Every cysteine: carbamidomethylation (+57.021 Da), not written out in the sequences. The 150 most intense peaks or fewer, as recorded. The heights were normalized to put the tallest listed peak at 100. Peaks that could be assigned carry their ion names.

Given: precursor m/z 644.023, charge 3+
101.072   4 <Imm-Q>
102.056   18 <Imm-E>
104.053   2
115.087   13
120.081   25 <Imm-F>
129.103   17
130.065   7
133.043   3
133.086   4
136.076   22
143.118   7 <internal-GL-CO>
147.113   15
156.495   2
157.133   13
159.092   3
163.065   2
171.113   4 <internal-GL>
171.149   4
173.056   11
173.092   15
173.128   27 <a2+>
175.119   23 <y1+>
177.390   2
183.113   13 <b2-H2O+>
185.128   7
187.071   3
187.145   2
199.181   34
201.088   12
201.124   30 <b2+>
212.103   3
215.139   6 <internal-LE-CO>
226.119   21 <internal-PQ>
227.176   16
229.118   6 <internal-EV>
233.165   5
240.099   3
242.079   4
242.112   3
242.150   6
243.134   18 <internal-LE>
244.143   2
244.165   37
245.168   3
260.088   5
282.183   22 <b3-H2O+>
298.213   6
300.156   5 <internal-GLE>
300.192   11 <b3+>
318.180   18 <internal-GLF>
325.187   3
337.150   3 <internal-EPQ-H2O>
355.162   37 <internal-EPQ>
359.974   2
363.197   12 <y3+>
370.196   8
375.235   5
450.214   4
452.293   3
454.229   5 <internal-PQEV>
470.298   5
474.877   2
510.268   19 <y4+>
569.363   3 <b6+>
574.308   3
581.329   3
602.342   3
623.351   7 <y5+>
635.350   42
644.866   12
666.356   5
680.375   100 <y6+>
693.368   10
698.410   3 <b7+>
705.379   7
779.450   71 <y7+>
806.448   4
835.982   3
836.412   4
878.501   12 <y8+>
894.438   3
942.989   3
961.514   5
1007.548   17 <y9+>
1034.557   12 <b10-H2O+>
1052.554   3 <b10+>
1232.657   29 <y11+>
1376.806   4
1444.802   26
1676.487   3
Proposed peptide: VTVVGLEPQEVVGLFSTR
Est. probability: 90%
PTMs: none; Molecular formula: C87H144N22O27; Monoisotopic mass: 1929.0571 Da; Backbone bonds with an ion: 12 of 17; From protein: Calpain-like cysteine peptidase, putative (Tb11.01.5800, Q382B6); Protein positions: 773-790; Taxon: Trypanosoma brucei; Stretches of unproven order: V1-T2, V4-L6, P8-Q9, S16-T17

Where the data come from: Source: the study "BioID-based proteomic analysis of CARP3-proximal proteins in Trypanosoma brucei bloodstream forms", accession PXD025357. The sample comes from Trypanosoma brucei. Proteins were digested with trypsin. The experiment used Q Exactive as its mass spectrometer. These are deconvoluted peaks, so an ion of higher charge, the precursor included, can appear at its 1+ m/z.